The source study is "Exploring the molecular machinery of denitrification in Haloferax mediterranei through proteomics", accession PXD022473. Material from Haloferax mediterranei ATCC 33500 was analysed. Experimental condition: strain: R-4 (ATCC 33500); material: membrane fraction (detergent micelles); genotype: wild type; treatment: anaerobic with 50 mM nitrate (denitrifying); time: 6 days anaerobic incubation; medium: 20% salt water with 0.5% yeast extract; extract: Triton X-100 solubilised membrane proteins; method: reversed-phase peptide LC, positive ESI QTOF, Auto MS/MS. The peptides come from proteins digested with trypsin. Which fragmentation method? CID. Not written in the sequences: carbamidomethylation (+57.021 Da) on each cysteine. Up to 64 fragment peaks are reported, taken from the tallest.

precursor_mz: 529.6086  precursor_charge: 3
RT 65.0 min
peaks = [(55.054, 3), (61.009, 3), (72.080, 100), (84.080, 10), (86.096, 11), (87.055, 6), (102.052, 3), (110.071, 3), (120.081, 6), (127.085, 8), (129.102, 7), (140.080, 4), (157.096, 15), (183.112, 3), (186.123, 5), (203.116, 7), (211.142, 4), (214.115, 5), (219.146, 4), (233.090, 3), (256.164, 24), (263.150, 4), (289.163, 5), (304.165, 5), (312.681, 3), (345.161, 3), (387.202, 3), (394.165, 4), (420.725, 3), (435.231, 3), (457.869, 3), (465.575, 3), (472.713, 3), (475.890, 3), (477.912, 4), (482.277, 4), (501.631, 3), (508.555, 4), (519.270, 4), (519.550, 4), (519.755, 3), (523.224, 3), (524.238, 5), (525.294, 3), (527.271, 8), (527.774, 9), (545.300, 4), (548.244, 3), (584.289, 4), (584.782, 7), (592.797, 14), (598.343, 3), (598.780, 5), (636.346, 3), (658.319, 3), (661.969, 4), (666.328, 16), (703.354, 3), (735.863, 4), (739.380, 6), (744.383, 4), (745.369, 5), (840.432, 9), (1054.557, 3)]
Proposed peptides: {"VGVFMNVTDVHVNR": "secure, 99%"}
PTMs: none | Molecular formula: C69H111N21O20S | Calculated mass: 1585.8035 Da | Intensity explained: 60% | Cleavages seen: 10 of 13 | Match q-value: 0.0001
Peak assignments: 72.080 [V immonium] | 256.164 [b3] | 666.328 [y11²⁺] | 157.096 [b2] | 592.797 [y10²⁺] | 527.774 [y9²⁺ 13C] | 840.432 [y7] | 527.271 [y9²⁺] | 129.102 [a2] | 87.055 [N immonium] | 120.081 [F immonium] | 739.380 [y6] | 289.163 [y2] | 304.165 [y5-NH3²⁺] | 584.289 [y10-NH3²⁺] | 744.383 [y13²⁺] | 263.150 [y4²⁺] | 735.863 [y13-NH3²⁺] | 110.071 [H immonium] | 312.681 [y5²⁺] | 420.725 [y7²⁺] | 525.294 [y4] | 345.161 [internal MNV]